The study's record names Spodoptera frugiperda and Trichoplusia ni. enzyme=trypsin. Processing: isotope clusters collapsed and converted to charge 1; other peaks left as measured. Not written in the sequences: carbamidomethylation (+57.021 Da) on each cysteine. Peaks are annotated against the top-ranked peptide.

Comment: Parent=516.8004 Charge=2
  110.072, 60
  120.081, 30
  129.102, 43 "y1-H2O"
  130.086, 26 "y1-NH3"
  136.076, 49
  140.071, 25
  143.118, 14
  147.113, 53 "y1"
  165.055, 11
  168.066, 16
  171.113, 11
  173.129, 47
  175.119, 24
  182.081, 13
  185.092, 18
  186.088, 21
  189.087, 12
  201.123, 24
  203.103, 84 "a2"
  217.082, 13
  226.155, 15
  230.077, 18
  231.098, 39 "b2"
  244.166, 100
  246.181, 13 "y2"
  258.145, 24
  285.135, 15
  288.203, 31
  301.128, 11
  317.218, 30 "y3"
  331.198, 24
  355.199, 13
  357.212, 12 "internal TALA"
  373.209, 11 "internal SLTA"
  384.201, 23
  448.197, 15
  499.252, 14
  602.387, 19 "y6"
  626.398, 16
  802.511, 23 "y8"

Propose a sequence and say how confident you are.
TESLTALAVK
Confidence: 0.99

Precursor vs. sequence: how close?
Calculated m/z: 516.8004; error: 0.0 ppm.

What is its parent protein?
ATP-dependent RNA helicase (SFRICE_012483, A0A2H1WR84, Spodoptera frugiperda), residues 881 to 890 (not unique: other genes encoding it, 1).